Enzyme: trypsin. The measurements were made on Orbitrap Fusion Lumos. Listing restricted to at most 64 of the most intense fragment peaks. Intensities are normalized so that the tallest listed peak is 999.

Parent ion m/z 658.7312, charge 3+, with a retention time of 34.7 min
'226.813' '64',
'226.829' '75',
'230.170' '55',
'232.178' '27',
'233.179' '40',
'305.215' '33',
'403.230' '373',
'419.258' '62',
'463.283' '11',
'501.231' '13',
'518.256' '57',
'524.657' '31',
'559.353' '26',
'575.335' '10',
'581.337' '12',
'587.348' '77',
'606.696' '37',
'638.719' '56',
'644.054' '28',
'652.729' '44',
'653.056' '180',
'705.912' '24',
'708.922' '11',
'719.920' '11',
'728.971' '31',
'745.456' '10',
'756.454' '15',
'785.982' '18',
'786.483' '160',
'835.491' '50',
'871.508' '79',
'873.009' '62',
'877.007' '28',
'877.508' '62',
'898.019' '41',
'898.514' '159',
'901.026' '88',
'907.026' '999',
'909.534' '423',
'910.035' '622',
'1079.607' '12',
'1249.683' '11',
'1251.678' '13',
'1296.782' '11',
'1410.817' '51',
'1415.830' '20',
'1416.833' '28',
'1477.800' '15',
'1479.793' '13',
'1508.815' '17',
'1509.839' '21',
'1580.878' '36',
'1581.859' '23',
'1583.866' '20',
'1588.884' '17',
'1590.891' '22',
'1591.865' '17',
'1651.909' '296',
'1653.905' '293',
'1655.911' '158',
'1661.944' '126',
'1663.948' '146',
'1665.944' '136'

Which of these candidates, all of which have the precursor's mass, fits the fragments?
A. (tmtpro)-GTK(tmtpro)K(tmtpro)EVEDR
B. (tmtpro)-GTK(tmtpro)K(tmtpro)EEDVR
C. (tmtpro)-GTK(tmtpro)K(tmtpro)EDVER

Option C, (tmtpro)-GTK(tmtpro)K(tmtpro)EDVER.

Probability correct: 99%
Ion assignments:
305.215: whole tag
403.230: y3
463.283: b2
501.231: y4-NH3
518.256: y4
652.729: precursor-H2O^3+
653.056: precursor-NH3^3+
728.971: b5^2+
756.454: y7^2+
786.483: b6^2+
1079.607: y6